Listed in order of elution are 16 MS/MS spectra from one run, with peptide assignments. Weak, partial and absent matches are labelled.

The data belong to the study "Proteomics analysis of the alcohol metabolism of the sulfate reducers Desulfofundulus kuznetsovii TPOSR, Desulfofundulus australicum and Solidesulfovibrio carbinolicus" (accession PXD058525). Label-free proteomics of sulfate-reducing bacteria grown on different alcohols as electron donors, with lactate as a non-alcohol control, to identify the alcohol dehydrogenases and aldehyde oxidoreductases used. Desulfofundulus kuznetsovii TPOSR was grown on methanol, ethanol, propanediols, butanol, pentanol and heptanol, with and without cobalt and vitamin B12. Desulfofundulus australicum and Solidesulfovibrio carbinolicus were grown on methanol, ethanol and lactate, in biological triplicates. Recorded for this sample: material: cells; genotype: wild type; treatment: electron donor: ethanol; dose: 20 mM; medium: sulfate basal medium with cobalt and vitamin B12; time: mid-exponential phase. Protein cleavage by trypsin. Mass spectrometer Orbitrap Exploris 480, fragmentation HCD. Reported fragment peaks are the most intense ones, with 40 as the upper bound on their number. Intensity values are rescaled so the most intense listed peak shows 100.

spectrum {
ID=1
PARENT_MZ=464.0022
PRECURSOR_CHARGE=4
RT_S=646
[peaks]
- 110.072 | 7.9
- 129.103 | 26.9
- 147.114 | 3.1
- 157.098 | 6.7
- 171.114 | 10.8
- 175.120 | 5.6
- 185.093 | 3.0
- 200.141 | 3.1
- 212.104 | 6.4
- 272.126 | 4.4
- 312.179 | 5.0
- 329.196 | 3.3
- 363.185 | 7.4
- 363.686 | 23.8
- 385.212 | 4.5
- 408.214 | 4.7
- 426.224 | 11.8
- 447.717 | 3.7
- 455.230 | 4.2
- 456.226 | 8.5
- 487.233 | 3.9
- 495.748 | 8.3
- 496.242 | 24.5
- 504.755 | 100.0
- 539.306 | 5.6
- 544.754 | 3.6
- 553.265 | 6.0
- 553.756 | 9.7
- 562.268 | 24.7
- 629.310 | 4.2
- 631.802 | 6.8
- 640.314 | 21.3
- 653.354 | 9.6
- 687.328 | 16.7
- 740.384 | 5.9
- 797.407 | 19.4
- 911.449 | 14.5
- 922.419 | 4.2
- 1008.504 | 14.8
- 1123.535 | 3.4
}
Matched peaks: none
Top hit: unknown

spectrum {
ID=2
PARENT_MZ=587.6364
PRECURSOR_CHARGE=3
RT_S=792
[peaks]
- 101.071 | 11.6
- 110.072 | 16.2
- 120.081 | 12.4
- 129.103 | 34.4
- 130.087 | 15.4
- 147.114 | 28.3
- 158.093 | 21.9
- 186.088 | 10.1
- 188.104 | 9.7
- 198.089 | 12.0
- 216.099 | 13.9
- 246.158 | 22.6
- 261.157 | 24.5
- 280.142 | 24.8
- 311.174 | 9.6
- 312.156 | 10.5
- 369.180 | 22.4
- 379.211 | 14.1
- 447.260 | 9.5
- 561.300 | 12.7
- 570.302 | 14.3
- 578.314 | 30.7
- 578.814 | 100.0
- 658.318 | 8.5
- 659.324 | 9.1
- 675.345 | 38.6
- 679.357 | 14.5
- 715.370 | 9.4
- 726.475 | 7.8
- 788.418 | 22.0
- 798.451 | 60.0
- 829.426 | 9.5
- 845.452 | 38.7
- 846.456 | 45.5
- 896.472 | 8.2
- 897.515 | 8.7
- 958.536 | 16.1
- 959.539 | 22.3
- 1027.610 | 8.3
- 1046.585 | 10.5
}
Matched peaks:
- 101.071: Imm-Q
- 110.072: Imm-H
- 120.081: Imm-F
- 129.103: y1-H2O
- 130.087: y1-NH3
- 147.114: y1
- 158.093: a2
- 186.088: b2
- 679.357: y12²⁺
- 788.418: y14²⁺
Top hit: NAFAHESGIH[Oxidation]QHGVLK
Estimated confidence: unlikely
Other possibilities: NAFAHESGIHQH[Oxidation]GVLK (unlikely); NAFAH[Oxidation]ESGIHQHGVLK (unlikely)

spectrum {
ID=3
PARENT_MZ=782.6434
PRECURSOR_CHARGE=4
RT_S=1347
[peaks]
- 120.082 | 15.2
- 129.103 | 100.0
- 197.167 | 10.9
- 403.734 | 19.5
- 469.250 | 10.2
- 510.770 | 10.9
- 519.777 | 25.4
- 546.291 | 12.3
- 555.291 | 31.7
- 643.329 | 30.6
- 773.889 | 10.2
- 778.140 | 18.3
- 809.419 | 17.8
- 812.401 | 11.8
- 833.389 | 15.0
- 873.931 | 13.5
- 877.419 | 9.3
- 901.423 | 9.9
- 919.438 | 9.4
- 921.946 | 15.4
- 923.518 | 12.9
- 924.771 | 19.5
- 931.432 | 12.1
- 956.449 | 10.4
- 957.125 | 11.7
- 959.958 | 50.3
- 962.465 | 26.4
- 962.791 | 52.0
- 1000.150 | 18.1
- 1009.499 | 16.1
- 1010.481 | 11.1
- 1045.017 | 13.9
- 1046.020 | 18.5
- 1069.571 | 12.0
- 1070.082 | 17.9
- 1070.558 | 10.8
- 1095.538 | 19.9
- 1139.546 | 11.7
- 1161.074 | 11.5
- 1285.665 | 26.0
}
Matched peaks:
- 120.082: Imm-F
- 129.103: y1-H2O
- 403.734: b8²⁺
- 469.250: b9²⁺
- 510.770: b10-H2O²⁺
- 519.777: b10²⁺
- 546.291: b11-H2O²⁺
- 555.291: b11²⁺
- 643.329: y11²⁺
- 778.140: p-NH3⁴⁺
- 809.419: y15²⁺
- 812.401: b17²⁺
- 833.389: y7
- 873.931: y16²⁺
- 877.419: y25³⁺
- 924.771: y27³⁺
- 931.432: y17²⁺
- 959.958: y18²⁺
- 962.465: y28³⁺
- 962.791: y28³⁺ 13C
- 1000.150: y29³⁺
- 1009.499: y19²⁺
- 1045.017: y20²⁺
- 1095.538: y21²⁺
- 1161.074: y22²⁺
- 1285.665: y11
Top hit: KILAADGHMTAVGDEGGFAPNLKSHDEAFK isolated at M+1
Estimated confidence: confident
Share of listed intensity explained: 78%; Cleavages seen: 15 of 29

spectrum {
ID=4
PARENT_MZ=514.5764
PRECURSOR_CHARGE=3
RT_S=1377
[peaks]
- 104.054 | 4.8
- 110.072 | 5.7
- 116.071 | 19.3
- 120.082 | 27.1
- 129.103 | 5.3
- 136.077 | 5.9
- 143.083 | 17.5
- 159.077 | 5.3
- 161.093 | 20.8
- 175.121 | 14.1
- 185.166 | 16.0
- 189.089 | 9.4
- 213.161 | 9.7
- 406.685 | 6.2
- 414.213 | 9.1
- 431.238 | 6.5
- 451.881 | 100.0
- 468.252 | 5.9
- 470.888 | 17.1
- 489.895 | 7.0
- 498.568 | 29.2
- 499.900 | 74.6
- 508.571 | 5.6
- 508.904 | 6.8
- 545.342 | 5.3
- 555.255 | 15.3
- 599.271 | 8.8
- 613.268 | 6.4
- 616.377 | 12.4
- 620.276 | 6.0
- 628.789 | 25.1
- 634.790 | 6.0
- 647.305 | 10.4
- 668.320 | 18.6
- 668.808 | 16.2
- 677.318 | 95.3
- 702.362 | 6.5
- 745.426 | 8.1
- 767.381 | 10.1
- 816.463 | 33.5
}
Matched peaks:
- 120.082: Imm-F
- 161.093: a2
- 175.121: y1
- 189.089: b2
- 414.213: y4-NH3
- 431.238: y4
- 451.881: y13³⁺
- 508.571: p-H2O³⁺
- 508.904: p-NH3³⁺
- 555.255: y11²⁺
- 620.276: y12-NH3²⁺
- 628.789: y12²⁺
- 668.320: y13-H2O²⁺
- 668.808: y13-NH3²⁺
- 677.318: y13²⁺
Top hit: STPFAAQVAAENAAR plus a calcium ion in place of two protons (+37.947 Da), site not determined
Estimated confidence: possible

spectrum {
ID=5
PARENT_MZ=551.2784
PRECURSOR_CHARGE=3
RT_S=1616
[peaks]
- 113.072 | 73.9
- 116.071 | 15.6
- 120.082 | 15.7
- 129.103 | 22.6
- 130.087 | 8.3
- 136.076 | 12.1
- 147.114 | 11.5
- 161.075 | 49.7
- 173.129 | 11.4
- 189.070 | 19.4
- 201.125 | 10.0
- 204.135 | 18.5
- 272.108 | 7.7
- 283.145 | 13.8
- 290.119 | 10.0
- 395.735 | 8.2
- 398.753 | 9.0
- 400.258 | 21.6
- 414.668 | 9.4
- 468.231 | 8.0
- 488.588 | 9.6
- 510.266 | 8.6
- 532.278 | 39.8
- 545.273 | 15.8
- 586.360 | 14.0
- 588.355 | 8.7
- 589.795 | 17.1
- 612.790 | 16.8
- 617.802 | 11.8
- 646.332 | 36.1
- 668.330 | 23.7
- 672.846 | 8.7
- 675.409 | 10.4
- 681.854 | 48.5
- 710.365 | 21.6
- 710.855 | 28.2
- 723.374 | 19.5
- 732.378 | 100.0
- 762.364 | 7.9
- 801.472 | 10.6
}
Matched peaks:
- 129.103: y1-H2O
- 130.087: y1-NH3
- 147.114: y1
- 161.075: a2
- 173.129: int. IS-CO
- 189.070: b2
- 201.125: int. IS
- 204.135: y2
- 272.108: b3-H2O
- 290.119: b3
- 398.753: y8²⁺
- 400.258: y4
- 488.588: y15³⁺
- 545.273: p-H2O³⁺
- 586.360: y6
- 589.795: y12²⁺
- 646.332: y13²⁺
- 672.846: y14-H2O²⁺
- 681.854: y14²⁺
- 723.374: y15-H2O²⁺
- 732.378: y15²⁺
Top hit: GMTAIDTGAPISVPVGK plus a potassium ion in place of a proton (+37.956 Da), site not determined
Estimated confidence: probable

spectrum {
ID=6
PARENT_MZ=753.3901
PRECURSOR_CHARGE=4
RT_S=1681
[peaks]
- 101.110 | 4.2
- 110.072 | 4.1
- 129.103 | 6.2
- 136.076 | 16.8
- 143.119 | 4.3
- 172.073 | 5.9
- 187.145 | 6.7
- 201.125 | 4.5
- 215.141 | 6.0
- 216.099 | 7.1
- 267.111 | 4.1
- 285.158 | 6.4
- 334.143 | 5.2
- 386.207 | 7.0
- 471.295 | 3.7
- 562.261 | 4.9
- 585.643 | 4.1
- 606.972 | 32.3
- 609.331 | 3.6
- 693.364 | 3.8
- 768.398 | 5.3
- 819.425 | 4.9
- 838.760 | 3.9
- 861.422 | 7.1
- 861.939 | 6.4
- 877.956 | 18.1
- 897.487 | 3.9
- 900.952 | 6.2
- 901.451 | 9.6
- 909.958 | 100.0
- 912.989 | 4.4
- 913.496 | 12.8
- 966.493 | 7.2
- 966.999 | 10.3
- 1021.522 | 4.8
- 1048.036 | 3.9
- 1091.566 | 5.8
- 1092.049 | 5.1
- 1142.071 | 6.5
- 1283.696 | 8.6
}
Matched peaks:
- 110.072: Imm-H
- 136.076: Imm-Y
- 172.073: int. NG
- 187.145: a2
- 201.125: int. VT
- 215.141: b2
- 216.099: int. TN
- 267.111: int. EH
- 285.158: int. NGI
- 386.207: b4
- 606.972: y16³⁺
- 768.398: y13²⁺
- 861.422: y15²⁺
- 877.956: y16-CH4SO²⁺
- 900.952: y16-H2O²⁺
- 901.451: y16-NH3²⁺
- 909.958: y16²⁺
- 966.493: y17²⁺
- 966.999: y17²⁺ 13C
- 1048.036: y18²⁺
- 1142.071: y20²⁺
Top hit: LTNGIEVTSYIPGEGHNLQEHSVVM[Oxidation]IR isolated at M+1
Estimated confidence: likely
Other possibilities: LTNGIEVTSYIPGEGHNLQEH[Oxidation]SVVMIR isolated at M+1 (unlikely); LTNGIEVTSYIPGEGH[Oxidation]NLQEHSVVMIR isolated at M+1 (unlikely)

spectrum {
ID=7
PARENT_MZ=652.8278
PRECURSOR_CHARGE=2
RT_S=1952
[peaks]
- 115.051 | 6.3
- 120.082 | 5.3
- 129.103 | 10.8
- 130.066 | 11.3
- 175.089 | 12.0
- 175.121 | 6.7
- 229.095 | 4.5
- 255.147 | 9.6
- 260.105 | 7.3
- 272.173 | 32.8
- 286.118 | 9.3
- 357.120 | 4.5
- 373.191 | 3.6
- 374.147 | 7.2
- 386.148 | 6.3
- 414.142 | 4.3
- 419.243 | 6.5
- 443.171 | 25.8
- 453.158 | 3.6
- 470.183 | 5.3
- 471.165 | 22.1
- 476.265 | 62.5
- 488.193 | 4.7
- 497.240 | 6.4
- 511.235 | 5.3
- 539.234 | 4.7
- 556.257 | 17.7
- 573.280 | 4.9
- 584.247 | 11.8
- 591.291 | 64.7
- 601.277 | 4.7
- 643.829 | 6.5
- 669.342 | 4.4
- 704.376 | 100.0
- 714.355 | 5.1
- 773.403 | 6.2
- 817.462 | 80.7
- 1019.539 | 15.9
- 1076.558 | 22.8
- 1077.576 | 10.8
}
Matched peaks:
- 115.051: b2
- 120.082: Imm-F
- 175.121: y1
- 229.095: b3
- 255.147: y2-NH3
- 260.105: int. GW[Oxidation]
- 272.173: y2
- 286.118: b4
- 373.191: int. GW[Oxidation]L
- 374.147: int. NGW[Oxidation]
- 419.243: y3
- 470.183: b5-H2O
- 471.165: b5-NH3
- 476.265: y4
- 488.193: b5
- 573.280: y5-H2O
- 584.247: b6-NH3
- 591.291: y5
- 601.277: b6
- 704.376: y6
- 714.355: b7
- 817.462: y7
- 1019.539: y8
- 1076.558: y9
Top hit: GGNGW[Oxidation]LLDGFPR
Estimated confidence: probable
Share of listed intensity explained: 78%; Cleavages seen: 10 of 11

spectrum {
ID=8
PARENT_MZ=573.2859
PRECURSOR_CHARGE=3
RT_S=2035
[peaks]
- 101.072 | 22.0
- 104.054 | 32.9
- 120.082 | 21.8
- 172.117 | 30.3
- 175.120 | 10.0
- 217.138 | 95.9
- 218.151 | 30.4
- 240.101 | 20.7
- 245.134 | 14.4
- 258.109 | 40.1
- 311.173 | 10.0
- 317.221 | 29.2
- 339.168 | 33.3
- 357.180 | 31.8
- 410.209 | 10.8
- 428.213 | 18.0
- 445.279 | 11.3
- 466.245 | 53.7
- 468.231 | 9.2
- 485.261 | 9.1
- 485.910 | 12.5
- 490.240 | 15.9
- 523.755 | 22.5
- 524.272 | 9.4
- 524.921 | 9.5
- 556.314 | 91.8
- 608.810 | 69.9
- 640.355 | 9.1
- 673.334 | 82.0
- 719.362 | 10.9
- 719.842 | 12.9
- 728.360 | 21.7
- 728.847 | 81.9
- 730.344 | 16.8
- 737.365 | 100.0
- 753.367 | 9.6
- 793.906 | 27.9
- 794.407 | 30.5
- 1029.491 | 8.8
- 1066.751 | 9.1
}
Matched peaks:
- 101.072: Imm-Q
- 104.054: Imm-M
- 120.082: Imm-F
- 175.120: y1
- 217.138: a2
- 240.101: int. QE-H2O
- 245.134: b2
- 258.109: int. QE
- 357.180: int. AVDA
- 466.245: y8²⁺
- 468.231: y4-NH3
- 485.261: y4
- 523.755: y9²⁺
- 608.810: y11²⁺
- 673.334: y12²⁺
- 728.360: y13-H2O²⁺
- 728.847: y13-NH3²⁺
- 737.365: y13²⁺
- 793.906: y14²⁺
- 794.407: y14²⁺ 13C
- 1029.491: y9-NH3
Top hit: MLQEAVDALFDN[Ammonia-loss]GRR
Estimated confidence: likely

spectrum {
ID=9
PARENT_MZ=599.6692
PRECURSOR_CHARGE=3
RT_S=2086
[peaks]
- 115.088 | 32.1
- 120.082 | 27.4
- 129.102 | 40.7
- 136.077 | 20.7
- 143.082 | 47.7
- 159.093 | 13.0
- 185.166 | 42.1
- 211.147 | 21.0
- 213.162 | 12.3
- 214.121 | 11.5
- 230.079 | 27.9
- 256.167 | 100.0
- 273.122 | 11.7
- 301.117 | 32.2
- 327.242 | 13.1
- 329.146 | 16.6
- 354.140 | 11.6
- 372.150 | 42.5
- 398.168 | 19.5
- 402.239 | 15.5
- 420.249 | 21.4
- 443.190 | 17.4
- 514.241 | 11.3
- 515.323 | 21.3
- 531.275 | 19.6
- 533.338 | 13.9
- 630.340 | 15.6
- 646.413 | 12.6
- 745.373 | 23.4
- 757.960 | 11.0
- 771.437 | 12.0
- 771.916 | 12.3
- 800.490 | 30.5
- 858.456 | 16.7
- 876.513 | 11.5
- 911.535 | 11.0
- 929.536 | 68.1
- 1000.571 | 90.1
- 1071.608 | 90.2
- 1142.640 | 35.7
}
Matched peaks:
- 115.088: a2
- 129.102: y1-H2O
- 143.082: b2
- 185.166: int. LV-CO
- 213.162: int. LV
- 214.121: int. VGG
- 230.079: int. GGD
- 256.167: b3
- 301.117: int. GGDA
- 329.146: int. VGGD
- 402.239: y4-H2O
- 420.249: y4
- 515.323: y5-H2O
- 533.338: y5
- 646.413: y6
- 800.490: y8
- 911.535: y9-H2O
- 929.536: y9
- 1000.571: y10
- 1071.608: y11
- 1142.640: y12
Top hit: AALVGGDAAAAET[Dehydrated]ALLTATK
Estimated confidence: probable
Share of listed intensity explained: 70%; Cleavages seen: 10 of 19

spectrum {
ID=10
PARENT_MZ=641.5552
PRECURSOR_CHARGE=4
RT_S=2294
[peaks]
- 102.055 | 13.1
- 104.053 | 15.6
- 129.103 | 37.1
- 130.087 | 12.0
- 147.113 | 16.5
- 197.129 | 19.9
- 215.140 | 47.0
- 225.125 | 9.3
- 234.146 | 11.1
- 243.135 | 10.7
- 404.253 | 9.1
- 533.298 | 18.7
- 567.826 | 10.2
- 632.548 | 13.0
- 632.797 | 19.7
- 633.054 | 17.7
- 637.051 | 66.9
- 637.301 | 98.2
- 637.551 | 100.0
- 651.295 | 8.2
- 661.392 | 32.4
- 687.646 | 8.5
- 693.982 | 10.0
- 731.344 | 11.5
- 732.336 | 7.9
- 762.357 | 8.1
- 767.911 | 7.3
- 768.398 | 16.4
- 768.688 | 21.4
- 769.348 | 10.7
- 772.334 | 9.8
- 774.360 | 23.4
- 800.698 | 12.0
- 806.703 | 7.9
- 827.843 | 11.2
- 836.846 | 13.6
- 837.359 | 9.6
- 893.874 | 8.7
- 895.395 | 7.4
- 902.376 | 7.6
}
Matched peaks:
- 102.055: a1
- 104.053: Imm-M
- 129.103: y1-H2O
- 130.087: y1-NH3
- 147.113: y1
- 215.140: a2
- 225.125: b2-H2O
- 234.146: y2
- 243.135: b2
- 404.253: y4
- 533.298: y5
- 637.051: p-H2O⁴⁺
- 637.301: p-NH3⁴⁺
- 637.551: p-NH3⁴⁺ 13C
- 661.392: y6
- 731.344: y19³⁺
- 774.360: y20³⁺
- 827.843: b14-H2O²⁺
- 902.376: b15²⁺
Top hit: EIELEDKFENMGAQMVKEVASK with a potassium ion in place of a proton (+37.956 Da) (unlocalised)
Estimated confidence: possible

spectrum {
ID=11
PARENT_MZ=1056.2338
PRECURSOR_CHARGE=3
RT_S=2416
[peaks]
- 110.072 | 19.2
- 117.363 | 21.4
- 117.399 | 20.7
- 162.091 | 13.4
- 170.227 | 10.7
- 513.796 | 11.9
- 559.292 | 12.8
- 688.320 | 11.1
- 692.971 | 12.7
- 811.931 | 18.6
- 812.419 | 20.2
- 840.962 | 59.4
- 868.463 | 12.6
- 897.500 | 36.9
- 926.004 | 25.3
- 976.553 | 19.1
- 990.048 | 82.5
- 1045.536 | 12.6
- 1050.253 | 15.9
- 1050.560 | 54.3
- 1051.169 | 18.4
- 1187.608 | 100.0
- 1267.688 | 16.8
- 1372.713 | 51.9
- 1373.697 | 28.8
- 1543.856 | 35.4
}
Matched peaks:
- 110.072: Imm-H
- 811.931: y16²⁺
- 840.962: b14²⁺
- 868.463: y17²⁺
- 897.500: b15²⁺
- 926.004: b16²⁺
- 990.048: b17²⁺
- 1187.608: y12
- 1267.688: b11
- 1372.713: y14
- 1543.856: b13
Top hit: RLEVLEEVGLEYLHLGQPATTLSGGEAQR isolated at M+1
Estimated confidence: probable
Share of listed intensity explained: 62%; Cleavages seen: 7 of 28

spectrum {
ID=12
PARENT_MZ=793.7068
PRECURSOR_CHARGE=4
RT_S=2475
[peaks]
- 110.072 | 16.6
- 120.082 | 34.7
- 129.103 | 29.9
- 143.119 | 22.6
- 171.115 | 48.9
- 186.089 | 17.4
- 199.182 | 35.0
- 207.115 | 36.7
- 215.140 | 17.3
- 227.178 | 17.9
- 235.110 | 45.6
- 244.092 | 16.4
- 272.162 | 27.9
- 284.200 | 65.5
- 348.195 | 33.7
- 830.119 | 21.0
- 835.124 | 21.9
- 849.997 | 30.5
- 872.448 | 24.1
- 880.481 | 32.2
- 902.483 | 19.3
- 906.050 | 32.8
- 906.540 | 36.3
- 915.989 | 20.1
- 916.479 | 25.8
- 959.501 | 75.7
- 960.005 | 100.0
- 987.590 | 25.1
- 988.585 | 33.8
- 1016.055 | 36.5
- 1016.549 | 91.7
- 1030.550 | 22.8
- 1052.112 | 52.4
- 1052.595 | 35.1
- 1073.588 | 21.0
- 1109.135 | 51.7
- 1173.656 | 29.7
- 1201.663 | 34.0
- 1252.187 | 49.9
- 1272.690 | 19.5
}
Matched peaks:
- 110.072: Imm-H
- 129.103: y1-H2O
- 143.119: a2
- 171.115: b2
- 272.162: int. ITG
- 284.200: b3
- 348.195: int. AYL
- 835.124: y23³⁺
- 902.483: y8
- 906.050: y16²⁺
- 987.590: y17²⁺
- 1030.550: y9
- 1109.135: y20²⁺
- 1201.663: y22²⁺
- 1252.187: y23²⁺
Top hit: VALITGITGQDGAYLAELLLKKGYEVHGIK isolated at M+1
Estimated confidence: probable
Share of listed intensity explained: 36%; Cleavages seen: 9 of 29

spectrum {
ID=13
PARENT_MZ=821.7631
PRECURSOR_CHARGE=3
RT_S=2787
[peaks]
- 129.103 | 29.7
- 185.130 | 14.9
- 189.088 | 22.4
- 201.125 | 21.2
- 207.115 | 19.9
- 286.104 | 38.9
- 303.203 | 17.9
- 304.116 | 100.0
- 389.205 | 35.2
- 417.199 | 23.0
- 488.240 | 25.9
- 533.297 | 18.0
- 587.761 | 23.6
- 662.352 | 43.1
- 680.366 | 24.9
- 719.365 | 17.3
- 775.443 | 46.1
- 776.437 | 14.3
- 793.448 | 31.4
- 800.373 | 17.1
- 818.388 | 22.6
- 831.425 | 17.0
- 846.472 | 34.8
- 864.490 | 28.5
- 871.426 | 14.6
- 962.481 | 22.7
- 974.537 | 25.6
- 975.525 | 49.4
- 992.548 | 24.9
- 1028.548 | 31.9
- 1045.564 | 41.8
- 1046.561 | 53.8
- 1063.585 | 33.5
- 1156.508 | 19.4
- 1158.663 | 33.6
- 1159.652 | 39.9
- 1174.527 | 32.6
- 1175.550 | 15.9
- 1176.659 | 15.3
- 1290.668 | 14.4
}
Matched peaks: none
Top hit: unknown

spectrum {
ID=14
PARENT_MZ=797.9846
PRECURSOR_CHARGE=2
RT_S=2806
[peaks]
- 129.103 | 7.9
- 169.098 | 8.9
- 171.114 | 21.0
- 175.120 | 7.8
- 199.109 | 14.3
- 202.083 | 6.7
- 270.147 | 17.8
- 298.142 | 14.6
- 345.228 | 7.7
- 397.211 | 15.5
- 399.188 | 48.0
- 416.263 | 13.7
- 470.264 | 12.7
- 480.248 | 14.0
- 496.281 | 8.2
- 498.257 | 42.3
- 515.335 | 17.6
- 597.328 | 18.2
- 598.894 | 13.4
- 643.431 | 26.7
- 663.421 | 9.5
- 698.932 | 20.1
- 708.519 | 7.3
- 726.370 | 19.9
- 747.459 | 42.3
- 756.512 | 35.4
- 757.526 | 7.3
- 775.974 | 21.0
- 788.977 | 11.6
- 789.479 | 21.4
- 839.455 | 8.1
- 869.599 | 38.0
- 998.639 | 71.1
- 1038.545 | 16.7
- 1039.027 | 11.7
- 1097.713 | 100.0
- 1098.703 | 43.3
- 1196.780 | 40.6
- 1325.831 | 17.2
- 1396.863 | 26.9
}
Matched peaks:
- 169.098: int. PA
- 171.114: a2
- 175.120: y1
- 199.109: b2
- 270.147: b3
- 298.142: int. PAE
- 345.228: y3
- 397.211: int. PAEV
- 399.188: b4
- 416.263: y4
- 470.264: a5
- 480.248: b5-H2O
- 496.281: int. PAEVV
- 498.257: b5
- 515.335: y5
- 597.328: b6
- 598.894: y11²⁺
- 643.431: y6
- 663.421: y12²⁺
- 698.932: y13²⁺
- 726.370: b7
- 747.459: y14²⁺
- 756.512: y7
- 788.977: p-H2O²⁺
- 789.479: p-NH3²⁺
- 839.455: b8
- 869.599: y8
- 998.639: y9
- 1097.713: y10
- 1196.780: y11
- 1325.831: y12
- 1396.863: y13
Top hit: TPAEVVEIIKVAGLR
Estimated confidence: confident
Share of listed intensity explained: 87%; Cleavages seen: 13 of 14; Peptide ends: one end was not made by the enzyme

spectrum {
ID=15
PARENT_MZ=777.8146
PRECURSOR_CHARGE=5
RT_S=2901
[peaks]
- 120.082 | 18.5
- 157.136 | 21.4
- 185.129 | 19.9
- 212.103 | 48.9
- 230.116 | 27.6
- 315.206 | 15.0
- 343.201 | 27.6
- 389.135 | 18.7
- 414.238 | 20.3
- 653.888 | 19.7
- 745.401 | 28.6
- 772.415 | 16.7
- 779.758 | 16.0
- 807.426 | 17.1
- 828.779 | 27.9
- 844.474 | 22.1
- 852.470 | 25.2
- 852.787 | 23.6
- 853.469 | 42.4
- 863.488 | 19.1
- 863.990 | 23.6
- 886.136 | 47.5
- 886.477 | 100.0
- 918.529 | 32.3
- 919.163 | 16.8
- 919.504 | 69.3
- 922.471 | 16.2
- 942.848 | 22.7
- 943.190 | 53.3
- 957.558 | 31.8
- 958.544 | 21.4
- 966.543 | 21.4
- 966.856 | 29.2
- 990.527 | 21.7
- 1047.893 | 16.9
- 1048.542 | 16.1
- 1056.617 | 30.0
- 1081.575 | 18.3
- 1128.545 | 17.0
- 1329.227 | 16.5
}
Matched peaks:
- 120.082: Imm-F
- 157.136: int. AL-CO
- 185.129: int. AL
- 212.103: b3-H2O
- 230.116: b3
- 315.206: a4
- 343.201: b4
- 389.135: int. DTGD
- 414.238: b5
- 653.888: y12²⁺
- 745.401: y7
- 779.758: y21³⁺
- 828.779: y22³⁺
- 844.474: y8
- 852.470: y23³⁺
- 886.136: y24³⁺
- 886.477: y24³⁺ 13C
- 918.529: y17-NH3²⁺
- 919.163: y25³⁺
- 919.504: y25³⁺ 13C
- 942.848: y26³⁺
- 943.190: y26³⁺ 13C
- 957.558: y9
- 966.543: y27³⁺
- 1056.617: y10
- 1128.545: b13
Top hit: ASALALDTGDAAAVTAFFAEHFKGVDLHVLVNNAGITR isolated at M+2
Estimated confidence: probable
Share of listed intensity explained: 73%; Cleavages seen: 15 of 37

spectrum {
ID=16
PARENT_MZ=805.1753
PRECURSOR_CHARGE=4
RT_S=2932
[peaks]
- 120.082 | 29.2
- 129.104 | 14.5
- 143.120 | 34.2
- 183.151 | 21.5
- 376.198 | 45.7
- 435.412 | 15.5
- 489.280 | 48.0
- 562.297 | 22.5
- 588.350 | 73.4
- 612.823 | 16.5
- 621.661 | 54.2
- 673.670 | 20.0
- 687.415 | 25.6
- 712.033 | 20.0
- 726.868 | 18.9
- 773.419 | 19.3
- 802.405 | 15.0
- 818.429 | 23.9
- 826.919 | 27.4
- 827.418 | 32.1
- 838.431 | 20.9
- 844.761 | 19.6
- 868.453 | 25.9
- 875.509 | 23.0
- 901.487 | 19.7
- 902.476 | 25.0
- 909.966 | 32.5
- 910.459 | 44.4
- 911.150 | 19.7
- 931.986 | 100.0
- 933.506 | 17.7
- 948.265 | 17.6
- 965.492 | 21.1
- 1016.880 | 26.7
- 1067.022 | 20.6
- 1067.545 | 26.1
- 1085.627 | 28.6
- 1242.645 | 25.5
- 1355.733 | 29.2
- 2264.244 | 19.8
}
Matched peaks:
- 143.120: a2
- 376.198: y4
- 489.280: y5
- 588.350: y6
- 612.823: b11-H2O²⁺
- 687.415: y7
- 726.868: y14²⁺
- 826.919: y16²⁺
- 827.418: y16²⁺ 13C
- 875.509: y9
- 931.986: y18²⁺
- 1067.022: b19²⁺
- 1085.627: y11
- 1242.645: b11
- 1355.733: b12
Top hit: GLDQLLREETSLPITVVDDPLSTVVLGSGR plus a calcium ion in place of two protons (+37.947 Da), site not determined
Estimated confidence: possible